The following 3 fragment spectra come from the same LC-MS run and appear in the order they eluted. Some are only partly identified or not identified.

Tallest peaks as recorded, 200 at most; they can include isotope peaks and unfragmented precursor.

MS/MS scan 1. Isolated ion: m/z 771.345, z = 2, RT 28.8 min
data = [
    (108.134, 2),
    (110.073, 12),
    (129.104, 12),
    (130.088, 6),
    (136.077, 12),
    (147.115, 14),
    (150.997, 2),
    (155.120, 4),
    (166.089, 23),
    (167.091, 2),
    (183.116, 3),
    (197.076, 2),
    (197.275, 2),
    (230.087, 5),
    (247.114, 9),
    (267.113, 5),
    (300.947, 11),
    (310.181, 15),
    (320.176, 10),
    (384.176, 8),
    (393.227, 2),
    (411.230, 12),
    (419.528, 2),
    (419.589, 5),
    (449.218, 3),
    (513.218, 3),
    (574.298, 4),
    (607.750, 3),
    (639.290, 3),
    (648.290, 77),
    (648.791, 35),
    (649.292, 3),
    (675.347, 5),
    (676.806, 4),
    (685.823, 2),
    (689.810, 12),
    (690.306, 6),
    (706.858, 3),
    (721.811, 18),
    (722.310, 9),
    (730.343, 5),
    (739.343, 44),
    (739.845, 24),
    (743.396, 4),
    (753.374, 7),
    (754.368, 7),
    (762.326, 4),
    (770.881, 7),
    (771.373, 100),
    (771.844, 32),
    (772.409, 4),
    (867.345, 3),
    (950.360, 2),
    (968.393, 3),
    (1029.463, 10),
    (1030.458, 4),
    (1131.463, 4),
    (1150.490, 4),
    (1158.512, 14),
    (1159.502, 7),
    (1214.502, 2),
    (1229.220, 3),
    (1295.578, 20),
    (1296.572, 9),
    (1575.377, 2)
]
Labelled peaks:
147.12	y1 +K
310.18	y2 +Y
411.23	y3 +T
574.30	y4 +Y
675.35	y5 +T
1029.46	y9
1158.51	y10 +E
1295.58	y11 +H
648.29	y11^2
721.81	y12^2 +M[Oxidation]
247.11	b2 +VM[Oxidation]
384.18	b3 +H
513.22	b4 +E
867.35	b8
968.39	b9 +T
1131.46	b10 +Y
129.10	y1-H2O
130.09	y1-NH3
639.29	y11-H2O^2
689.81	y12-CH4SO^2
183.12	b2-CH4SO
320.18	b3-CH4SO
449.22	b4-CH4SO
1214.50	b11-H2O
607.75	b11-H2O^2
739.34	p-CH4SO^2
267.11	internal-HE
110.07	H immonium
136.08	Y immonium
648.79	y11^2 iso1
649.29	y11^2 iso2
690.31	y12-CH4SO^2 iso1
722.31	y12^2 iso1
739.85	p-CH4SO^2 iso1
1030.46	y9 iso1
1296.57	y11 iso1
Match: VM[Oxidation]HEN[Ammonia-loss]GAETYTYK
Match probability: 70%

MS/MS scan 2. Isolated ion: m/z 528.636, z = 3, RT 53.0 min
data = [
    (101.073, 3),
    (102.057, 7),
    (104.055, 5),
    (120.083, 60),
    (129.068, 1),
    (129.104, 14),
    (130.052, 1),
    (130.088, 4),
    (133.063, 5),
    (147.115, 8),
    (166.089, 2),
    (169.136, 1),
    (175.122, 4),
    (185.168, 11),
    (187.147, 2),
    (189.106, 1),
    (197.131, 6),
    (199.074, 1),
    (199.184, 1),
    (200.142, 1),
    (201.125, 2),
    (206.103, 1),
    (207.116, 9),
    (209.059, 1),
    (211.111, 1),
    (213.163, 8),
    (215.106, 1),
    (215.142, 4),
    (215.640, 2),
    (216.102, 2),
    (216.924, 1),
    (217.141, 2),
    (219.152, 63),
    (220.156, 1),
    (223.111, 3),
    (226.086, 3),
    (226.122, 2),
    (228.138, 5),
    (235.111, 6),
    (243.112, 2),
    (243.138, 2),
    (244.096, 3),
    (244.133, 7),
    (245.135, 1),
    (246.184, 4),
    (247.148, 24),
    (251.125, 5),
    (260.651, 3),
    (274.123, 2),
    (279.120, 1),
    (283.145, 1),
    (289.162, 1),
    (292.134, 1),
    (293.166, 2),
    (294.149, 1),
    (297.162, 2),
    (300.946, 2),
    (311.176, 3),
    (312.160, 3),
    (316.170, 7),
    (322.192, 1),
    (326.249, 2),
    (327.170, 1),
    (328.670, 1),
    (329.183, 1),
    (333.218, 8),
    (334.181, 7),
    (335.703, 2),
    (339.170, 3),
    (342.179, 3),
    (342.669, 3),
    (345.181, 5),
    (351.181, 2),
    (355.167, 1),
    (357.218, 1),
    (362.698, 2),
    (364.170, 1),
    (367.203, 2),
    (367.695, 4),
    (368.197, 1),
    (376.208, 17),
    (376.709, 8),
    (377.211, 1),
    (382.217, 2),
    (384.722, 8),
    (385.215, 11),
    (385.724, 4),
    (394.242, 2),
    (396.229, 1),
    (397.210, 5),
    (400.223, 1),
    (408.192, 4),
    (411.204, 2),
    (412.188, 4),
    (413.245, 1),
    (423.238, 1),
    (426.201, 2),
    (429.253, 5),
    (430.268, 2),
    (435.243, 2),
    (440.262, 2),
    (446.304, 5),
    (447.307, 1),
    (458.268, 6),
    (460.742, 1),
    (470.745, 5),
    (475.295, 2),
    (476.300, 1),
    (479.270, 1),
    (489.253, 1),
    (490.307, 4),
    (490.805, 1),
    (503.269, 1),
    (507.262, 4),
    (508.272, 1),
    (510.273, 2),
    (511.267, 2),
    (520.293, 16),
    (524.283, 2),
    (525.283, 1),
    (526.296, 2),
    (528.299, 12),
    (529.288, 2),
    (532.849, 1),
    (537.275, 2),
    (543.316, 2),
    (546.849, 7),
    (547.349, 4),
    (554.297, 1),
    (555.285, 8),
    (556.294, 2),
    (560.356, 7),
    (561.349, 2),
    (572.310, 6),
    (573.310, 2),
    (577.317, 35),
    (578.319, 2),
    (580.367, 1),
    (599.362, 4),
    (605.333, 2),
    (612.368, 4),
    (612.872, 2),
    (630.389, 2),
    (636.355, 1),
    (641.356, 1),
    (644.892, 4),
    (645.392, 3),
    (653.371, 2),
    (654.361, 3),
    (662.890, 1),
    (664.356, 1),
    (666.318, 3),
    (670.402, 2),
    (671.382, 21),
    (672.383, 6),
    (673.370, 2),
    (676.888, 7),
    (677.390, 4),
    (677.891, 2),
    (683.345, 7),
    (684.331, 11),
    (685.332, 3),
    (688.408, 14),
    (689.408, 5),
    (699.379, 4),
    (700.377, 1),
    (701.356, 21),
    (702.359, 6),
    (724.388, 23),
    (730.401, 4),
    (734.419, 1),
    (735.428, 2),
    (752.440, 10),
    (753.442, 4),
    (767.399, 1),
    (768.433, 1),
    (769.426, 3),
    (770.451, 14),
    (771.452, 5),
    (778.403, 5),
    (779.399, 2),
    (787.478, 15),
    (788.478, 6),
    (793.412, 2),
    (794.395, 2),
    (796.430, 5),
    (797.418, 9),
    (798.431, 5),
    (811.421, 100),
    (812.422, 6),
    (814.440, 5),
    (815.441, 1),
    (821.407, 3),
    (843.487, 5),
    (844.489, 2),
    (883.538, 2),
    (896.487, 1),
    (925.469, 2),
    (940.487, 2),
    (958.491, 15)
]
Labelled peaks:
147.12	y1 +K
246.18	y2 +V
333.22	y3 +S
446.30	y4 +L
671.38	y6 +Q[Ammonia-loss]N
770.45	y7 +V
883.54	y8 +I
244.13	b2 +KD
345.18	b3 +T
458.27	b4 +L
572.31	b5 +N
701.36	b6 +E
351.18	b6^2
814.44	b7 +I
129.10	y1-H2O
130.09	y1-NH3
215.14	y4-NH3^2
653.37	y6-H2O
654.36	y6-NH3
752.44	y7-H2O
226.12	b2-H2O
327.17	b3-H2O
554.30	b5-H2O
555.29	b5-NH3
683.35	b6-H2O
684.33	b6-NH3
342.18	b6-H2O^2
342.67	b6-NH3^2
796.43	b7-H2O
797.42	b7-NH3
896.49	b8-NH3
339.17	internal-Q[Ammonia-loss]NL
102.06	E immonium
245.14	b2 iso1
447.31	y4 iso1
573.31	b5 iso1
672.38	y6 iso1
685.33	b6-NH3 iso1
702.36	b6 iso1
753.44	y7-H2O iso1
771.45	y7 iso1
815.44	b7 iso1
Match: KDTLNEIVQ[Ammonia-loss]NLSVK
Match probability: 55%
Next best: KDTLNEIVQN[Ammonia-loss]LSVK, 10%
The peaks do not settle the modification site.

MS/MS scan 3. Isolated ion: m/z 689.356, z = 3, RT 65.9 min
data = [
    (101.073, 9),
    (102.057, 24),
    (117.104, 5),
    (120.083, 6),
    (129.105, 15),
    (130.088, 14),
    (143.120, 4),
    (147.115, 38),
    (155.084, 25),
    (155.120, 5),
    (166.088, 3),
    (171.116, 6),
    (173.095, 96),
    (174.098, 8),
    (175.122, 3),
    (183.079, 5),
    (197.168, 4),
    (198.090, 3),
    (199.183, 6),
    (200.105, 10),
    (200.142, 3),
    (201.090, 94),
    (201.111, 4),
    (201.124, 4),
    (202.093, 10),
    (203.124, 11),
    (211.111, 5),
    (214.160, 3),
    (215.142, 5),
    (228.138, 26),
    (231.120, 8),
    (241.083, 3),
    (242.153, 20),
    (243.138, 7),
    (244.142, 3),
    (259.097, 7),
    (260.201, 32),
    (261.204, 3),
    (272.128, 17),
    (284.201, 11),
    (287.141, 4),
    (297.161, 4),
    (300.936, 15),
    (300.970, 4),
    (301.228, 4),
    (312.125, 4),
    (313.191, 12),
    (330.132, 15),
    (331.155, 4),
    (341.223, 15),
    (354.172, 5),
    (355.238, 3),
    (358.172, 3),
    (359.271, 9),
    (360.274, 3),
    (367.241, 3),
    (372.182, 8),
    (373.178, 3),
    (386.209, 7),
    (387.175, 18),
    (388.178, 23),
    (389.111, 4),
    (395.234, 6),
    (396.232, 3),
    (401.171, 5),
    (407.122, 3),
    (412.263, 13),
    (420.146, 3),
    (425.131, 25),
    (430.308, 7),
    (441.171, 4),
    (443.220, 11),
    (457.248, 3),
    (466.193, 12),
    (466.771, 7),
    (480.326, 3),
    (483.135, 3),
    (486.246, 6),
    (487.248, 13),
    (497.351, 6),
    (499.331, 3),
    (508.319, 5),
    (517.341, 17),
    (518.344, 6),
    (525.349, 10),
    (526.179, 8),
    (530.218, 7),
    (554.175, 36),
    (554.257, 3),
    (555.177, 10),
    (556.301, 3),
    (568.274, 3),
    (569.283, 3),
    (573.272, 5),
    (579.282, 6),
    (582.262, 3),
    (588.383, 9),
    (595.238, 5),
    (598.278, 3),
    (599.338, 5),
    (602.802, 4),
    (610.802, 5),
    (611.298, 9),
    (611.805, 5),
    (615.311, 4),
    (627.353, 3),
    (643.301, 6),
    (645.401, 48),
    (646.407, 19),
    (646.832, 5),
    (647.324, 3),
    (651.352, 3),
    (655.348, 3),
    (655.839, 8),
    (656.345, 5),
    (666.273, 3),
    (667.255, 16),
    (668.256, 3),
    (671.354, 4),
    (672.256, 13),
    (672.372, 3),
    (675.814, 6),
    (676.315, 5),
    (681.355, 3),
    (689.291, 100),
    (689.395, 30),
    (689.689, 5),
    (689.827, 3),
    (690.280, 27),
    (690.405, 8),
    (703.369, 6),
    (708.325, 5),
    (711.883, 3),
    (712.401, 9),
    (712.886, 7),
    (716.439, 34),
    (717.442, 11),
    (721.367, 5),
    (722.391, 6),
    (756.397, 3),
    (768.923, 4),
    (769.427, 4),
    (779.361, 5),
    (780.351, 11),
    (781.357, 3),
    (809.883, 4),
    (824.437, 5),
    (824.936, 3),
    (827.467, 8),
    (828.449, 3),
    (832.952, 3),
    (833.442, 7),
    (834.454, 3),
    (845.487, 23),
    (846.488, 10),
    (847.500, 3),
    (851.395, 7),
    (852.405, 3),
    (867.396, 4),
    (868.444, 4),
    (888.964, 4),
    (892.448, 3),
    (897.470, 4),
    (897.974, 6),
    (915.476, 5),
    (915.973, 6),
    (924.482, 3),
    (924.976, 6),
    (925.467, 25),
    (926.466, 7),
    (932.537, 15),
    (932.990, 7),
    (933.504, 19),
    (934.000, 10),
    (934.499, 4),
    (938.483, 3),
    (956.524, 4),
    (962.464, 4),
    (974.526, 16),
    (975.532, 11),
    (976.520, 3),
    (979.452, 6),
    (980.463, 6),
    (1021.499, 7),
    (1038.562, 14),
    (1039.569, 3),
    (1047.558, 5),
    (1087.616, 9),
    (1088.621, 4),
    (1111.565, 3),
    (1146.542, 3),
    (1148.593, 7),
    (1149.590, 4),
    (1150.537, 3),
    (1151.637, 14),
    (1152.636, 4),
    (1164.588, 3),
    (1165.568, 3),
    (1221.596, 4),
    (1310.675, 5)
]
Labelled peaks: -
Match: none found

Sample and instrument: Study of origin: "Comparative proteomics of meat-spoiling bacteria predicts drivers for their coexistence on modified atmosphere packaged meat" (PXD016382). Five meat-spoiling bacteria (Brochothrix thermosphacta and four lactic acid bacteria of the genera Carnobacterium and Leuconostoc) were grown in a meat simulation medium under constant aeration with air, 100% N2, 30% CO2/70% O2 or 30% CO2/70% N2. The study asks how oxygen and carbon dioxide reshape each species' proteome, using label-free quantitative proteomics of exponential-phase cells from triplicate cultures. Recorded for this sample: material: bacterial cells; medium: meat simulation medium; time: exponential growth phase. The digest was prepared with trypsin. These are HCD spectra acquired on Q Exactive HF-X.